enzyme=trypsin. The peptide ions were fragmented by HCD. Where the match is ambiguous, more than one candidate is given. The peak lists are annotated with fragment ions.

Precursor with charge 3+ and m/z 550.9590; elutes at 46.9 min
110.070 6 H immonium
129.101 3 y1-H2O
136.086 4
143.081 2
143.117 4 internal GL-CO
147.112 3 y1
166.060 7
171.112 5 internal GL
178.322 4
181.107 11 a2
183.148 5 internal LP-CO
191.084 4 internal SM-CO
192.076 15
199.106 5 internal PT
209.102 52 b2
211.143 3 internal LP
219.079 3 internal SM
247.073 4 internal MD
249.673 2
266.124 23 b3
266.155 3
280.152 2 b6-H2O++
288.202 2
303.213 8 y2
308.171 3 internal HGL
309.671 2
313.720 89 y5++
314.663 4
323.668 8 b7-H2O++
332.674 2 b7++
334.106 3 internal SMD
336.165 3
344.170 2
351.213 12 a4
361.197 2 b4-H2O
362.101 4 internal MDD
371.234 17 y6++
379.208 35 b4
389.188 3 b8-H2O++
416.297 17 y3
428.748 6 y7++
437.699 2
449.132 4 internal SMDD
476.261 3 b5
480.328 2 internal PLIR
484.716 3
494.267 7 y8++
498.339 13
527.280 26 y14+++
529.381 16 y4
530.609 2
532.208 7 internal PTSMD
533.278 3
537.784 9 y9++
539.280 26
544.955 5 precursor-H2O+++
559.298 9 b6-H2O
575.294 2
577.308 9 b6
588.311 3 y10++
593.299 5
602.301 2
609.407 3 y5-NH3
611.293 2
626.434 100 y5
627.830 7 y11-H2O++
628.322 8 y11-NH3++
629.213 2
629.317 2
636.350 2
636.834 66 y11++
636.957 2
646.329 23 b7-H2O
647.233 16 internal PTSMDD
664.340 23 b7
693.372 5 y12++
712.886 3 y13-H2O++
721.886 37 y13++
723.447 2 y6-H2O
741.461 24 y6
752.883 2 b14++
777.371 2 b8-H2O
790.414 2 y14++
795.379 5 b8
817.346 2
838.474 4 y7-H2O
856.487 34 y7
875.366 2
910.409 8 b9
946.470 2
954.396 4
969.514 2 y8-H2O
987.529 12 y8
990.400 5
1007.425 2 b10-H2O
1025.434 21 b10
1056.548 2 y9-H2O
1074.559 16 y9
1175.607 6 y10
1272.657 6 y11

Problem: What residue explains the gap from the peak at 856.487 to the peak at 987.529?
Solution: The residue mass of methionine (M) is 131.040, which matches the gap of 131.042.

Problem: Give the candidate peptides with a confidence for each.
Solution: AHGLPTSMDDPLIRK, probability 0.99